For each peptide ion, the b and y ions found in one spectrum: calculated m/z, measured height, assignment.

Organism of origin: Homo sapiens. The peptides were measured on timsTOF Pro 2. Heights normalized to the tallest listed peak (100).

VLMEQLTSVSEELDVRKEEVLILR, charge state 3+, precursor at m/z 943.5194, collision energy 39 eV
344.20 32 "b3+" / 401.29 30 "y3+" / 473.24 35 "b4+" / 500.31 24 "y8++" / 578.36 37 "y9++" /
601.30 90 "b5+" / 613.44 29 "y5+" / 627.90 71 "y10++" / 685.41 36 "y11++" / 714.39 24 "b6+" /
741.95 40 "y12++" / 742.48 14 "y6+" / 806.48 29 "y13++" / 815.43 29 "b7+" / 871.00 28 "y14++" /
871.52 12 "y7+" / 902.47 20 "b8+" / 914.51 86 "y15++" / 964.05 87 "y16++" / 1007.56 82 "y17++" /
1058.09 100 "y18++" / 1114.63 39 "y19++" / 1178.66 70 "y20++" / 1243.18 65 "y21++" / 1254.79 12 "y10+" /
1271.18 19 "b22++" / 1308.70 80 "y22++" / 1346.65 17 "b12+"

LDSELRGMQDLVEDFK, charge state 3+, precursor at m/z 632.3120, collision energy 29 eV
316.15 45 "b3+" / 538.25 79 "y4+" / 637.32 28 "y5+" / 669.33 77 "y11++" / 714.38 40 "b6+" /
725.87 100 "y12++" / 790.39 45 "y13++" / 833.91 98 "y14++" / 865.43 19 "y7+" / 891.42 79 "y15++" /
902.44 49 "b8+" / 1145.53 21 "b10+"

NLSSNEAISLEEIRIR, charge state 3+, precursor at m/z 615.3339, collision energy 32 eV
279.20 20 "y4++" / 444.30 6 "y3+" / 464.78 23 "y7++" / 508.30 15 "y8++" / 557.39 7 "y4+" /
564.84 25 "y9++" / 600.36 34 "y10++" / 645.28 13 "b6+" / 664.88 16 "y11++" / 686.43 18 "y5+" /
721.90 23 "y12++" / 765.42 22 "y13++" / 808.93 100 "y14++" / 815.47 9 "y6+" / 835.44 23 "b15++" /
865.48 21 "y15++" / 1015.59 19 "y8+" / 1029.52 9 "b10+" / 1128.67 15 "y9+"

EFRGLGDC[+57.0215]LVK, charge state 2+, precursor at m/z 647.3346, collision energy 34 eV
246.18 24 "y2+" / 359.27 28 "y3+" / 433.22 38 "b3+" / 519.30 100 "y4+" / 603.32 48 "b5+" /
634.32 20 "y5+" / 660.35 13 "b6+" / 691.34 37 "y6+" / 775.37 60 "b7+" / 804.43 29 "y7+" /
861.45 16 "y8+" / 935.40 52 "b8+" / 1048.49 60 "b9+" / 1147.56 17 "b10+" / 1164.62 25 "y10+"

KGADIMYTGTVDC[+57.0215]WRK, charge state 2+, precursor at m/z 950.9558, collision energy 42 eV
372.19 100 "b4+" / 485.27 42 "b5+" / 616.31 23 "b6+" / 764.35 54 "y5+" / 937.44 17 "b9+" /
964.47 15 "y7+" / 1021.49 38 "y8+" / 1122.54 34 "y9+" / 1285.60 34 "y10+" / 1416.64 19 "y11+"

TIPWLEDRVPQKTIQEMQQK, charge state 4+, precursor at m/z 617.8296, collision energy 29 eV
396.19 46 "y6++" / 403.23 25 "y3+" / 534.27 31 "y4+" / 663.31 5 "y5+" / 679.86 32 "y11++" /
732.40 8 "b12++" / 791.37 42 "y6+" / 864.96 37 "y14++" / 904.46 21 "y7+" / 929.48 18 "y15++" /
986.02 100 "y16++" / 1005.50 24 "y8+" / 1079.06 30 "y17++" / 1261.66 25 "y10+"

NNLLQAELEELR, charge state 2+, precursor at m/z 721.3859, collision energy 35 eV
229.09 27 "b2+" / 288.20 42 "y2+" / 342.18 51 "b3+" / 417.25 9 "y3+" / 455.26 25 "b4+" /
546.29 18 "y4+" / 583.32 22 "b5+" / 654.36 13 "b6+" / 659.37 25 "y5+" / 783.40 10 "b7+" /
788.41 61 "y6+" / 859.45 48 "y7+" / 896.48 12 "b8+" / 987.51 100 "y8+" / 1025.53 10 "b9+" /
1100.59 33 "y9+" / 1213.68 12 "y10+"

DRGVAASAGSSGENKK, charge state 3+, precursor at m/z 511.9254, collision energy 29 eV
375.19 43 "y7++" / 428.23 41 "b4+" / 499.26 48 "b5+" / 518.26 43 "y11++" / 518.29 54 "y4+" /
570.30 100 "b6+" / 575.31 37 "y5+" / 657.33 70 "b7+" / 662.35 68 "y6+" / 728.37 61 "b8+" /
749.38 61 "y7+" / 785.39 12 "b9+" / 806.40 40 "y8+" / 877.44 71 "y9+" / 964.47 11 "y10+"

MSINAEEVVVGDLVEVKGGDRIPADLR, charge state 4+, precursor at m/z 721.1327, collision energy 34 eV
219.08 12 "b2+" / 288.20 47 "y2+" / 332.16 38 "b3+" / 420.76 39 "y7++" / 446.21 21 "b4+" /
474.27 26 "y4+" / 517.24 32 "b5+" / 571.32 4 "y5+" / 599.34 21 "y11++" / 646.29 26 "b6+" /
648.87 29 "y12++" / 684.40 29 "y6+" / 713.39 35 "y13++" / 762.93 53 "y14++" / 775.33 30 "b7+" /
819.47 19 "y15++" / 840.51 19 "y7+" / 874.40 26 "b8+" / 876.98 39 "y16++" / 905.49 68 "y17++" /
906.97 30 "b17++" / 955.03 72 "y18++" / 955.53 50 "y8+" / 973.47 9 "b9+" / 1004.56 100 "y19++" /
1021.51 40 "b20++" / 1054.10 32 "y20++" / 1072.53 12 "b10+" / 1099.56 37 "b21++" / 1118.62 23 "y21++" /
1183.14 23 "y22++"

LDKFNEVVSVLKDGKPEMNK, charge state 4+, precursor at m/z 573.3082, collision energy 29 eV
229.12 67 "b2+" / 357.21 38 "b3+" / 373.70 95 "y6++" / 392.20 36 "y3+" / 523.77 78 "y9++" /
580.31 65 "y10++" / 618.29 47 "y5+" / 618.32 43 "b5+" / 629.84 76 "y11++" / 673.36 62 "y12++" /
722.90 62 "y13++" / 747.37 25 "b6+" / 772.43 34 "y14++" / 772.92 61 "b14++" / 803.41 37 "y7+" /
846.44 53 "b7+" / 918.43 48 "y8+" / 945.50 81 "b8+" / 967.51 18 "y17++" / 1015.53 36 "b18++" /
1046.53 100 "y9+" / 1159.61 50 "y10+"

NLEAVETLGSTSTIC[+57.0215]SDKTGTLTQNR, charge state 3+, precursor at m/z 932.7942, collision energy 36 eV
228.13 34 "b2+" / 357.18 52 "b3+" / 417.22 32 "y3+" / 428.21 60 "b4+" / 527.28 56 "b5+" /
631.35 27 "y5+" / 656.32 53 "b6+" / 690.83 37 "y12++" / 732.40 33 "y6+" / 757.37 71 "b7+" /
789.42 33 "y7+" / 797.90 89 "y14++" / 841.41 35 "y15++" / 870.46 26 "b8+" / 890.47 22 "y8+" /
891.94 34 "y16++" / 927.48 32 "b9+" / 935.45 41 "y17++" / 953.96 53 "b18++" / 963.96 100 "y18++" /
1014.51 6 "b10+" / 1020.50 32 "y19++" / 1071.03 81 "y20++" / 1135.55 64 "y21++" / 1185.08 59 "y22++" /
1220.60 77 "y23++" / 1220.62 53 "y11+" / 1285.12 38 "y24++"